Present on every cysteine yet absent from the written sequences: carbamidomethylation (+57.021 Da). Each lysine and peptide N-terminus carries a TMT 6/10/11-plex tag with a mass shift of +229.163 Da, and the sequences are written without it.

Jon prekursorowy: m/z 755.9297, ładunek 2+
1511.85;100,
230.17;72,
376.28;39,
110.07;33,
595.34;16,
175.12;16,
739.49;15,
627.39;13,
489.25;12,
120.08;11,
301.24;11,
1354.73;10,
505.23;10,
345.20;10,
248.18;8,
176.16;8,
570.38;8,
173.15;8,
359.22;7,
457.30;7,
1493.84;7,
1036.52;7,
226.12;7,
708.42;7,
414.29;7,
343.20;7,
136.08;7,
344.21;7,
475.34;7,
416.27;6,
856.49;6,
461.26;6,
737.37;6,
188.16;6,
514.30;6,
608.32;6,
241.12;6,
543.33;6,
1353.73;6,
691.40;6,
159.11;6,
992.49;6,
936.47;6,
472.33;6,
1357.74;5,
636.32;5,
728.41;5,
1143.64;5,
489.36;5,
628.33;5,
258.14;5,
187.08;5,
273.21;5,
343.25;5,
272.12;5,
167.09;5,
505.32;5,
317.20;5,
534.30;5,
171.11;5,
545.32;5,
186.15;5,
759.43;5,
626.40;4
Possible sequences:
1) DGSFEGLTVK: firm
Elemental formula: C62[13C]8H113N13[15N]2O21 | Calculated mass: 1509.8445 Da | Share of listed intensity explained: 27% | Bond coverage: 5 of 9 | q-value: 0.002
Marked peaks: {"376.28": "y1", "475.34": "y2", "345.20": "b1", "489.25": "b3", "636.32": "b4", "1036.52": "b8", "317.20": "a1", "461.26": "a3", "608.32": "a4", "120.08": "F immonium", "230.17": "intact tag"}

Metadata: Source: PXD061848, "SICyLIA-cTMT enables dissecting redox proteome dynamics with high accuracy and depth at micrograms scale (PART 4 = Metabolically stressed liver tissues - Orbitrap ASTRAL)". The specimen is from Mus musculus. Sample conditions: material: liver; mixed tmt channels: wild type and ob/ob liver. Protease: trypsin. The data come from Orbitrap Astral. Charge deconvolution was applied to those fragments whose charge was readable.